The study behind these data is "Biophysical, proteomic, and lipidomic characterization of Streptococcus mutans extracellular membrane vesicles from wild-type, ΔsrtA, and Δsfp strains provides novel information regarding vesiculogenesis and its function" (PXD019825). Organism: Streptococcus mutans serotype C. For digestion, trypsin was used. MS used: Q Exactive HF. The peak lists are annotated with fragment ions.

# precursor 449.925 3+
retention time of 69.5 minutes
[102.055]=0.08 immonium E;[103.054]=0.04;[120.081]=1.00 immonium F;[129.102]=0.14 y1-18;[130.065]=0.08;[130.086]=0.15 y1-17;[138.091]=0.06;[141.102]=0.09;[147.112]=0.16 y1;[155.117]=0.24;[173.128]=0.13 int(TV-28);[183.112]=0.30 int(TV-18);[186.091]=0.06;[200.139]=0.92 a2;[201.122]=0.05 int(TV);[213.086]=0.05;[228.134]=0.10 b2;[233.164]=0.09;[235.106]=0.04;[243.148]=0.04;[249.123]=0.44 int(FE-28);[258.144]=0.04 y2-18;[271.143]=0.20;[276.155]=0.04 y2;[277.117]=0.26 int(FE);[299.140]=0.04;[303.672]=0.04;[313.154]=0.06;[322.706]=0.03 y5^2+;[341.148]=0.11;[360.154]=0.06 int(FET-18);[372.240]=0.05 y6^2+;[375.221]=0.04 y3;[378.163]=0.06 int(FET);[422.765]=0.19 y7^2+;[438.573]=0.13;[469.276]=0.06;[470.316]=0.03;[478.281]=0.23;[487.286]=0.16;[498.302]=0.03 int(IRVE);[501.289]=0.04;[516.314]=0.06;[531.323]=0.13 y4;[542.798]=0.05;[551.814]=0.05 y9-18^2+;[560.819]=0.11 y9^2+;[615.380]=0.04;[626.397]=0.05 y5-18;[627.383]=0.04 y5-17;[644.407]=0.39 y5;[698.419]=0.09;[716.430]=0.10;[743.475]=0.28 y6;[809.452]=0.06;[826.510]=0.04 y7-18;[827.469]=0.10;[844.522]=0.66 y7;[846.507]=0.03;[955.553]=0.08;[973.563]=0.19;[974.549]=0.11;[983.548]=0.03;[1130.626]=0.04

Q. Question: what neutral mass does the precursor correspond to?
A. Neutral mass = 3 × (m/z − 1.00728) = 1346.753 Da.

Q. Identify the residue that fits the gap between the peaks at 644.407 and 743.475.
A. The residue matching the gap of 99.068 is valine (V), residue mass 99.068.

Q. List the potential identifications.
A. NLFETVIRVEK
Assignment confidence: almost certain, 99%

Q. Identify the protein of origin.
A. Glucose-6-phosphate isomerase (pgi, Q9X670), residues 324 to 334.